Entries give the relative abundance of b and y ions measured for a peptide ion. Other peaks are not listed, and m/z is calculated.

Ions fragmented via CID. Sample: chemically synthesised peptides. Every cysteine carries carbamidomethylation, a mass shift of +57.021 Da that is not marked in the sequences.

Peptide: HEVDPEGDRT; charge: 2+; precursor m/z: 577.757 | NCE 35
267.109  13 <b2>
276.167  10 <y2>
366.177  18 <b3>
391.194  3 <y3>
395.172  3 <y7++>
440.178  3 <b8++>
444.707  2 <y8++>
448.215  15 <y4>
481.204  57 <b4>
518.228  8 <b9++>
577.258  1 <y5>
578.257  2 <b5>
674.310  100 <y6>
707.299  10 <b6>
789.337  18 <y7>
879.348  2 <b8>
888.406  25 <y8>
1017.448  8 <y9>

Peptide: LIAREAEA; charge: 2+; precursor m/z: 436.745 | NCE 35
219.098  5 <y2>
227.175  29 <b2>
227.660  6 <b4++>
290.135  1 <y3>
298.213  2 <b3>
327.700  2 <b6++>
380.203  2 <y7++>
392.222  67 <b7++>
419.177  5 <y4>
454.314  3 <b4>
575.278  5 <y5>
583.356  3 <b5>
646.315  100 <y6>
654.393  20 <b6>
759.400  3 <y7>
783.436  14 <b7>

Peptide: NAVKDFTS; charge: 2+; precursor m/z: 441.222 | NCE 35
186.087  37 <b2>
207.098  3 <y2>
285.156  40 <b3>
348.682  3 <y6++>
354.166  2 <y3>
384.200  5 <y7++>
388.701  17 <b7++>
413.251  4 <b4>
469.193  2 <y4>
528.278  2 <b5>
597.288  66 <y5>
675.346  9 <b6>
696.356  100 <y6>
767.393  2 <y7>
776.394  29 <b7>

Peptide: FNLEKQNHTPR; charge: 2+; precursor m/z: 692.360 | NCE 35
262.119  63 <b2>
375.203  100 <b3>
376.694  14 <y6++>
380.703  6 <b6++>
440.741  11 <y7++>
505.262  26 <y8++>
506.254  23 <b8++>
510.278  6 <y4>
556.778  43 <b9++>
561.804  6 <y9++>
605.304  14 <b10++>
618.826  3 <y10++>
760.399  6 <b6>
880.475  60 <y7>
1009.517  14 <y8>
1011.501  3 <b8>
1122.601  40 <y9>
1209.601  14 <b10>

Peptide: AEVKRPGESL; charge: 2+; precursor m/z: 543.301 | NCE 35
201.087  10 <b2>
219.134  3 <y2>
300.155  2 <b3>
369.716  2 <b7++>
393.727  5 <y7++>
405.198  3 <y4>
428.250  1 <b4>
434.238  14 <b8++>
443.261  100 <y8++>
477.754  20 <b9++>
502.251  28 <y5>
507.783  3 <y9++>
584.352  19 <b5>
658.352  22 <y6>
786.447  18 <y7>
867.468  2 <b8>
885.515  10 <y8>

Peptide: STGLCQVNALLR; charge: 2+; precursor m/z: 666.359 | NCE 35
246.108  7 <b3>
288.203  23 <y2>
359.193  11 <b4>
401.287  26 <y3>
472.324  22 <y4>
487.266  33 <y8++>
519.223  8 <b5>
543.808  13 <y9++>
572.319  41 <y10++>
586.367  78 <y5>
622.843  10 <y11++>
647.282  10 <b6>
685.436  47 <y6>
746.350  16 <b7>
813.494  53 <y7>
860.393  5 <b8>
931.430  10 <b9>
973.525  100 <y8>
1044.514  10 <b10>
1086.609  2 <y9>
1143.630  10 <y10>
1157.598  14 <b11>

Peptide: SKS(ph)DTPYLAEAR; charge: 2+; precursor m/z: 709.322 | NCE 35
216.134  13 <b2>
246.156  27 <y2>
375.199  16 <y3>
383.133  7 <b3>
410.222  1 <y7++>
430.165  2 <b7++>
446.236  26 <y4>
460.745  2 <y8++>
486.707  2 <b8++>
498.160  14 <b4>
518.259  2 <y9++>
559.320  21 <y5>
586.747  4 <b10++>
599.207  19 <b5>
601.758  3 <y10++>
622.266  5 <b11++>
665.806  18 <y11++>
696.260  4 <b6>
722.383  5 <y6>
819.436  100 <y7>
859.323  6 <b7>
920.484  42 <y8>
972.407  6 <b8>
1035.510  28 <y9>
1043.444  4 <b9>
1172.487  13 <b10>
1202.509  25 <y10>
1243.524  1 <b11>

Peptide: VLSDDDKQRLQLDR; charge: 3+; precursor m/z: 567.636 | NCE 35
175.119  1 <y1>
213.160  3 <b2>
300.192  1 <b3>
464.770  2 <y7++>
528.817  8 <y8++>
529.267  4 <b9++>
531.289  2 <y4>
586.331  5 <y9++>
644.373  9 <y5>
645.273  2 <b6>
649.839  2 <b11++>
701.358  7 <y11++>
744.874  100 <y12++>
763.894  8 <b13++>
801.416  9 <y13++>

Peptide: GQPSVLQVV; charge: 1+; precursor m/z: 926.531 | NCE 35
458.297  3 <y4>
469.241  3 <b5>
557.366  3 <y5>
582.325  12 <b6>
710.383  14 <b7>
741.451  41 <y7>
809.452  100 <b8>
869.509  47 <y8>

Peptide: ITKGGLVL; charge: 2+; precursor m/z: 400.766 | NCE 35
132.102  27 <y1>
215.139  22 <b2>
231.170  12 <y2>
285.684  2 <b6++>
293.700  1 <y6++>
335.218  37 <b7++>
343.234  5 <b3>
344.254  18 <y3>
400.255  3 <b4>
457.277  2 <b5>
458.297  4 <y5>
570.361  17 <b6>
586.392  59 <y6>
669.429  100 <b7>
687.440  29 <y7>

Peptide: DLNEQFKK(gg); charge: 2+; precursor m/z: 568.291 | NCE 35
229.118  16 <b2>
261.156  40 <y1>
332.692  1 <y4++>
343.161  15 <b3>
389.251  49 <y2>
397.214  5 <y5++>
454.235  100 <y6++>
472.204  32 <b4>
510.777  89 <y7++>
536.319  87 <y3>
600.262  19 <b5>
664.378  67 <y4>
747.331  32 <b6>
793.420  44 <y5>
875.426  11 <b7>
907.463  50 <y6>

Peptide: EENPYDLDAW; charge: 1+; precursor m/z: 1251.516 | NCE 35
470.188  3 <b4>
619.272  1 <y5>
633.251  5 <b5>
748.278  8 <b6>
861.362  36 <b7>
879.388  42 <y7>
976.389  29 <b8>
993.431  15 <y8>
1047.427  100 <b9>

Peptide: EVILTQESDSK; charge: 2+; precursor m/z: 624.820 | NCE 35
229.118  10 <b2>
234.145  5 <y2>
342.202  12 <b3>
349.172  7 <y3>
397.680  1 <y7++>
436.204  15 <y4>
454.222  8 <y8++>
455.286  9 <b4>
510.764  32 <y9++>
556.334  6 <b5>
560.298  1 <y10++>
565.246  24 <y5>
684.393  4 <b6>
693.305  38 <y6>
794.353  100 <y7>
813.435  14 <b7>
900.467  7 <b8>
907.437  55 <y8>
1015.494  5 <b9>
1020.521  32 <y9>
1102.526  9 <b10>

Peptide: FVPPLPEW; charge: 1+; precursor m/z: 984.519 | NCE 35
431.193  3 <y3>
554.334  4 <b5>
738.382  100 <y6>
780.429  3 <b7>